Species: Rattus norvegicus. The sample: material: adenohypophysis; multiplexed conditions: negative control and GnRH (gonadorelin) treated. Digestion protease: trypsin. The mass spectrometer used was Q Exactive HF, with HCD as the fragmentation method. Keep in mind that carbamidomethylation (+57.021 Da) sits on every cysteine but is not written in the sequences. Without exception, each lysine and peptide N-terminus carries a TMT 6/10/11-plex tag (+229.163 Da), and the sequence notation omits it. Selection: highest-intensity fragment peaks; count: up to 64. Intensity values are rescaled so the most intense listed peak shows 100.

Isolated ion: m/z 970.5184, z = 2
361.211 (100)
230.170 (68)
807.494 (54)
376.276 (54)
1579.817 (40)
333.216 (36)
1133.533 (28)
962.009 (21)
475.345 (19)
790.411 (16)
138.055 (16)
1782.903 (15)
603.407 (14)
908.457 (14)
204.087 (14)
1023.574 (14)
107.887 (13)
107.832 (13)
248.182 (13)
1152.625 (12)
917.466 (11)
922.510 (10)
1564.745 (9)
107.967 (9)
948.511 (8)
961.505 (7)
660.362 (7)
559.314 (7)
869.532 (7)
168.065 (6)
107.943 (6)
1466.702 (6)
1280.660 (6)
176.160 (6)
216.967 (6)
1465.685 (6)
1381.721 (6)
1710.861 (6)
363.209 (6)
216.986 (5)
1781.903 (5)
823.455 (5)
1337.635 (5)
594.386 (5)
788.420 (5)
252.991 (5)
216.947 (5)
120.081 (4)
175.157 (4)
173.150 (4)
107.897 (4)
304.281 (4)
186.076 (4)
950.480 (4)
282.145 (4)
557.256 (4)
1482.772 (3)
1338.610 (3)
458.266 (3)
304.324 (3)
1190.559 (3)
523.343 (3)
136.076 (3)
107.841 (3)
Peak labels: y1 +K (376.28), y2 +V (475.35), y3 +Q (603.41), y5 +GF (807.49), y6 +D (922.51), y7 +T (1023.57), y8 +E (1152.63), y9 +Q (1280.66), y10 +T (1381.72), y11 +T (1482.77), y12 +P (1579.82), y12++ (790.41), b1 +M (361.21), b2 +P (458.27), b3 +T (559.31), b4 +T (660.36), b5 +Q (788.42), b6 +E (917.47), b8 +TD (1133.53), b9 +G (1190.56), b10 +F (1337.64), b11 +Q (1465.69), b12 +V (1564.75), a1 (333.22), precursor-H2O++ (961.51), precursor-NH3++ (962.01), internal PTTQE (557.26), imm. F (120.08), whole tag (230.17)
Assignment: MPTTQETDGFQVK
Est. probability: 99%
PTMs: only the fixed ones; Chemical formula: C79[13C]8H140N18[15N]2O27S; Theoretical neutral mass: 1939.0127 Da; Mass error: +4.9 ppm; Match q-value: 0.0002; Protein match: SWI/SNF-related matrix-associated actin-dependent regulator of chromatin subfamily D member 2 (Smarcd2, O54772); Location: 277-289; Organism: Rattus norvegicus; Precursor neutral mass: 1939.022 Da; Order taken from the database: none